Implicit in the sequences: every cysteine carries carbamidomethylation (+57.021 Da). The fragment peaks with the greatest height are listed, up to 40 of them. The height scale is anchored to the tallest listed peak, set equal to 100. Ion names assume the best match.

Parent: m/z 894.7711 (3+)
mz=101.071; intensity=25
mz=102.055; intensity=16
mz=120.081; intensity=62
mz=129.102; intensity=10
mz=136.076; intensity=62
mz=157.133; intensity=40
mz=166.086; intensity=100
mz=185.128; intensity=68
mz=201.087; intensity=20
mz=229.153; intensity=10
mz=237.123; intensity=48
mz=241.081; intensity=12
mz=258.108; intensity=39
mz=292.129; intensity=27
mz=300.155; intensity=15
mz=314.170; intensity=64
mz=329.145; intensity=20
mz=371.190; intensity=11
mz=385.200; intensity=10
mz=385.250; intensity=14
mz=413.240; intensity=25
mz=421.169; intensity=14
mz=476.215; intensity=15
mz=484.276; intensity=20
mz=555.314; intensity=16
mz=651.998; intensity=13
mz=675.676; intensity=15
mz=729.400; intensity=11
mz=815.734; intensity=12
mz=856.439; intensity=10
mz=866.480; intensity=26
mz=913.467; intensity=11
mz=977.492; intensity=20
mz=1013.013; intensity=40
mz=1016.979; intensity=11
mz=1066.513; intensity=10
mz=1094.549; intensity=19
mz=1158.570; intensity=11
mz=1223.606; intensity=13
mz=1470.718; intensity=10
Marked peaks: 166.086 [y1 +F]; 237.123 [y2 +A]; 185.128 [b2 +LA]; 314.170 [b3 +E]; 413.240 [b4 +V]; 484.276 [b5 +A]; 555.314 [b6 +A]; 913.467 [b18^2]; 977.492 [b19^2 +Q]; 1013.013 [b20^2 +A]; 1094.549 [b21^2 +Y]; 1158.570 [b22^2 +Q]; 476.215 [y4-18]; 157.133 [a2]; 201.087 [int(AE)]; 258.108 [int(QE)]; 292.129 [int(YQ)]; 300.155 [int(AEV)]; 329.145 [int(QEA)]; 371.190 [int(AEVA)]; 421.169 [int(YQE)]; 101.071 [imm. Q]; 102.055 [imm. E]; 120.081 [imm. F]; 136.076 [imm. Y]
Likeliest peptide: LAEVAAGDDKKGIVDQSQQAYQEAF isolated at M+1 (0.90)
PTMs: none | Cleavages seen: 12 of 24 | Source protein: 14-3-3 protein zeta/delta (YWHAZ, P63104) | Protein positions: 129-153 | Taxon: Homo sapiens

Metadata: The sample comes from Homo sapiens. Sample conditions: material: prefrontal cortex, sarkosyl-insoluble filament extract; clinical group: FTLD-TDP type C; extract: sarkosyl-insoluble, chymotrypsin digest; fraction: 2. Proteolysis was carried out with chymotrypsin. The instrument in this experiment was Q Exactive Plus; ions were fragmented by HCD.